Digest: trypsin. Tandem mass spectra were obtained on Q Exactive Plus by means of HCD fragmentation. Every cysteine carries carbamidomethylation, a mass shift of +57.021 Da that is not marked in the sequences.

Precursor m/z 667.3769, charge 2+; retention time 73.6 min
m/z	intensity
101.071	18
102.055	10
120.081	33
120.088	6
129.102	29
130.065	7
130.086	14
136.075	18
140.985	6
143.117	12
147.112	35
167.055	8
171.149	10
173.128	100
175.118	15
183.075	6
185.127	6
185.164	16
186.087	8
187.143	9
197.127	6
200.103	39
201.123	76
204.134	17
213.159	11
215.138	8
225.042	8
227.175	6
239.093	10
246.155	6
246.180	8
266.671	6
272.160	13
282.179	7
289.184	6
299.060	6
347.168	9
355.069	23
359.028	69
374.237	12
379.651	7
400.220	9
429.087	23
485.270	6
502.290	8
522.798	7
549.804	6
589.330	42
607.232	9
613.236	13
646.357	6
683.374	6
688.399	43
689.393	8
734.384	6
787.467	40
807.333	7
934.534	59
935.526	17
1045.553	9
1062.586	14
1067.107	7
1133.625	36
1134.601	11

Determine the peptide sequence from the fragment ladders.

The precursor is at m/z 667.3769, its charge is 2+, and its neutral mass is 1332.739 Da.

The y series goes from the C-terminus, and its starting value is water plus a proton (19.018):
y1 147.112: +128.094 = K
y2 204.134: +57.022 = G
y4 374.237: +170.103 = a mass that would fit A + V, or G + L/I
y5 502.290: +128.053 = Q
y6 589.330: +87.040 = S
y7 688.399: +99.069 = V
y8 787.467: +99.068 = V
y9 934.534: +147.067 = F
y10 1062.586: +128.052 = Q
y11 1133.625: +71.039 = A
From the final y ion to the full peptide (MH+): 200.12 = a mass that would fit L/I + S, or T + V

The b series is read from the N-terminus and starts from a proton (1.007):
b2 201.123: +200.116 = a mass that would fit L/I + S, or T + V
b3 272.160: +71.037 = A
b4 400.220: +128.060 = Q
b6 646.357: +246.137 = a mass that would fit F + V

These steps get as far as [gap 200.116]AQFVVSQ[gap 170.103]GK, leaving the gaps open.

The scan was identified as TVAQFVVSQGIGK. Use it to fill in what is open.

200.116: TV, 200.116 by calculation
170.103: GI, 170.106 by calculation
Total: 1332.740 Da calculated, 1332.739 Da from the precursor.

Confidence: confident
Identified fragments: 147.112 y1; 204.134 y2; 374.237 y4; 502.290 y5; 589.330 y6; 688.399 y7; 787.467 y8; 934.534 y9; 1062.586 y10; 1133.625 y11; 201.123 b2; 272.160 b3; 400.220 b4; 646.357 b6; 129.102 y1-H2O; 130.086 y1-NH3; 485.270 y5-NH3; 1045.553 y10-NH3; 522.798 y10-H2O++; 173.128 a2; 186.087 int(QG); 200.103 int(AQ); 347.168 int(AQF); 101.071 imm(Q); 120.081 imm(F)